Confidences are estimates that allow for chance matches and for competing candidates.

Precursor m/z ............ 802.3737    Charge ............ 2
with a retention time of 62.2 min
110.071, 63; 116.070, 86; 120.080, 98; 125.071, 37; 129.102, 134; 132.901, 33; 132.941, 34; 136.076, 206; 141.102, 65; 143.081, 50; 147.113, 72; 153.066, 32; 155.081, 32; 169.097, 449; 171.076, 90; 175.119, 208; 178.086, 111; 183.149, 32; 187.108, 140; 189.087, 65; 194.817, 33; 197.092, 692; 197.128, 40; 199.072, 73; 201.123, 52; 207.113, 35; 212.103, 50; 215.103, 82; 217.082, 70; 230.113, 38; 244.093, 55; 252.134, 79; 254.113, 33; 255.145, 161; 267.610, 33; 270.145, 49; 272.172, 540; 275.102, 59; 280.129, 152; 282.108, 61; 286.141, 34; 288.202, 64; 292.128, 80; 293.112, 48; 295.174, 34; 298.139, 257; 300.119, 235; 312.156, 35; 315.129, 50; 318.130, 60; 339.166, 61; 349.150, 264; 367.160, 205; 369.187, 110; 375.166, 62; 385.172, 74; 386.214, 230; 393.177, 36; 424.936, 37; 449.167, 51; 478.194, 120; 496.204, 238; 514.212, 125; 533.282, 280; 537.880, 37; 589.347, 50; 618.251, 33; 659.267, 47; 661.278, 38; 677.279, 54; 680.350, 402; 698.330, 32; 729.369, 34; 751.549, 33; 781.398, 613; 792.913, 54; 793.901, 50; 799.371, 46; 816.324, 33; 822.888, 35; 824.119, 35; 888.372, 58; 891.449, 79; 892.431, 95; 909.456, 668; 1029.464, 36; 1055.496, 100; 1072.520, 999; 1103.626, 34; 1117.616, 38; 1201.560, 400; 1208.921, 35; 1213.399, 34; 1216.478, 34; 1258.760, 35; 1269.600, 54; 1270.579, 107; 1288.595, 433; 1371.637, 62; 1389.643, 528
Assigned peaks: 175.119: y1; 272.172: y2; 386.214: y3; 533.282: y4; 680.350: y5; 781.398: y6; 909.456: y7; 1072.520: y8; 1201.560: y9; 1288.595: y10; 1389.643: y11; 215.103: b2; 255.145: y2-NH3; 369.187: y3-NH3; 891.449: y7-H2O; 892.431: y7-NH3; 1055.496: y8-NH3; 1270.579: y10-H2O; 1371.637: y11-H2O; 197.092: b2-H2O; 298.139: b3-H2O; 385.172: b4-H2O; 514.212: b5-H2O; 677.279: b6-H2O; 116.070: a1; 187.108: a2; 171.076: TS-H2O internal; 189.087: TS internal; 199.072: SE-H2O internal; 212.103: NP internal; 217.082: SE internal; 230.113: QT internal; 275.102: EY-H2O internal; 292.128: YQ internal; 293.112: EY internal; 300.119: TSE-H2O internal; 318.130: TSE internal; 375.166: YQT-H2O internal; 393.177: YQT internal; 120.080: F immonium; 136.076: Y immonium
Peptide candidates:
1. (+42.01)-TATSEYQTFFNPR - 99%
Mods: acetylation on the N-terminus; Precursor error: +0.9 ppm; Intensity explained: 69%; Bonds covered: 11 of 12; Source protein: Prothrombin (F2, P00734); Protein positions: 315-327; Species: Homo sapiens; Stretches of unproven order: T1-A2

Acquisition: Source organism: Homo sapiens. Protease for the digest: trypsin. The fragmentation method was HCD.